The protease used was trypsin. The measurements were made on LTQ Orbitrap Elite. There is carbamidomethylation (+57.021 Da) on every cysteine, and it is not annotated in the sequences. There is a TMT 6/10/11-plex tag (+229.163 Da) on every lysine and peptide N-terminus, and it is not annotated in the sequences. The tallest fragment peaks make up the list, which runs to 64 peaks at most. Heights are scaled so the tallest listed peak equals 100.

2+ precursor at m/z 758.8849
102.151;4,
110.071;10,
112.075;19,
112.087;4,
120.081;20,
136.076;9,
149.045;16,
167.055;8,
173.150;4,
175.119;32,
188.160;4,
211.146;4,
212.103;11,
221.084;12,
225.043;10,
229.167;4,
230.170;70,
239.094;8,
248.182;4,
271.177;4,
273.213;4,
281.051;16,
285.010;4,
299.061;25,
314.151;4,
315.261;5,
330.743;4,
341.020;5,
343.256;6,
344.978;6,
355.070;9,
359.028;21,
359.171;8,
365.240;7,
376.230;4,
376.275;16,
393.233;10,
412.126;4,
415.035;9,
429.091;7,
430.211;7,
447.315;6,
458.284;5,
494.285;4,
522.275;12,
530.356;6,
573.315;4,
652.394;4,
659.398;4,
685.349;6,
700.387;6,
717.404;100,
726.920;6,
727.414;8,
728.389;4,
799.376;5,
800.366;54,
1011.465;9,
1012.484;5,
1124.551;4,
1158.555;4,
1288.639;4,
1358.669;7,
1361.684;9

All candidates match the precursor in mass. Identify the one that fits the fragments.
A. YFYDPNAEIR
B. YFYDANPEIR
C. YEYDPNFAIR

Pick C, YEYDPNFAIR. b and y ions matched: 3 for A, 3 for B and 8 for C.

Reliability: very high
Peak identities:
imm. R-NH3	112.087
imm. F	120.081
imm. Y	136.076
y1	175.119
cleaved tag	230.170
y2-NH3	271.177
int. PNF	359.171
a1	365.240
b1	393.233
int. PNFA	430.211
a2	494.285
b2	522.275
b3	685.349
y6-NH3	700.387
y6	717.404
b4	800.366
b6	1011.465
y9	1124.551